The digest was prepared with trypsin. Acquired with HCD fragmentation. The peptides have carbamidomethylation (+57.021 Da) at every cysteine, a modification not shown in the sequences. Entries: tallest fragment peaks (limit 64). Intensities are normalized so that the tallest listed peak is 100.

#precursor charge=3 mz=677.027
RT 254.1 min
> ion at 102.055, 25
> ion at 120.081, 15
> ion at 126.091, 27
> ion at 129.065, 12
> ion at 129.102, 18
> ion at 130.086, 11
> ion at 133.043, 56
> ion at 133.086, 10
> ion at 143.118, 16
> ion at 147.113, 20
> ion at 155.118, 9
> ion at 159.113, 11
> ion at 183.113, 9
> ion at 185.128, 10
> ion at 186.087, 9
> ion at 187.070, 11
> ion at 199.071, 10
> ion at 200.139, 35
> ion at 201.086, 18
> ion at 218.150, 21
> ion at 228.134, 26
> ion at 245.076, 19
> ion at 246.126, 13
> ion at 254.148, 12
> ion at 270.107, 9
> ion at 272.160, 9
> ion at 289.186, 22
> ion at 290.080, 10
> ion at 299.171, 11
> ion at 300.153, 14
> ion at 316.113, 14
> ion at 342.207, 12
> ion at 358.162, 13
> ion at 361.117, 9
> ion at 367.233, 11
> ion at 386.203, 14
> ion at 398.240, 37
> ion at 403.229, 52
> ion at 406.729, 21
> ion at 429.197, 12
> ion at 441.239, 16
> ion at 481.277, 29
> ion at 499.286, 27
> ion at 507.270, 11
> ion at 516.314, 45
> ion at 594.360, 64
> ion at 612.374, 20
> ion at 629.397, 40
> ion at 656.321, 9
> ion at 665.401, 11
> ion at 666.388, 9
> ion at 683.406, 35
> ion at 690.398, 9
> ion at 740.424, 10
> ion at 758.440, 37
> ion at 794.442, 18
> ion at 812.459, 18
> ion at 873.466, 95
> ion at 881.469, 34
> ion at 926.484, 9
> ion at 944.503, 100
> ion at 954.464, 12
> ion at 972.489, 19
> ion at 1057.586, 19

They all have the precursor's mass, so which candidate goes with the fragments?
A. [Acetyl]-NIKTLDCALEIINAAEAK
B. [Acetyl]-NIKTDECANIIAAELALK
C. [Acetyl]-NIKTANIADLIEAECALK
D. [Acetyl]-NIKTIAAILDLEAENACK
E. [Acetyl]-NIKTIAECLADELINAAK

Candidate E.

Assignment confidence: almost certain
Labelled peaks: 102.06 immonium E, 129.07 a(1)+, 129.10 y(1)-H2O+, 130.09 y(1)-NH3+, 133.04 immonium C(cam), 147.11 y(1)+, 185.13 internal IA, 186.09 internal NA, 187.07 internal AD, 200.14 y(2)-H2O+, 201.09 internal AE, 218.15 y(2)+, 228.13 internal IN, 245.08 internal DE, 272.16 y(3)-NH3+, 289.19 y(3)+, 290.08 internal EC, 299.17 internal INA, 300.15 internal LAD, 316.11 internal ADE, 342.21 b(6)++, 358.16 internal DEL, 361.12 internal AEC, 386.20 y(4)-NH3+, 398.24 b(3)+, 403.23 y(4)+, 406.73 b(7)++, 429.20 internal LADE, 481.28 b(4)-H2O+, 499.29 b(4)+, 516.31 y(5)+, 594.36 b(5)-H2O+, 612.37 b(5)+, 629.40 y(6)+, 665.40 b(6)-H2O+, 666.39 b(6)-NH3+, 683.41 b(6)+, 740.42 y(7)-H2O+, 758.44 y(7)+, 794.44 b(7)-H2O+, 873.47 y(8)+, 944.50 y(9)+, 954.46 b(8)-H2O+, 972.49 b(8)+, 1057.59 y(10)+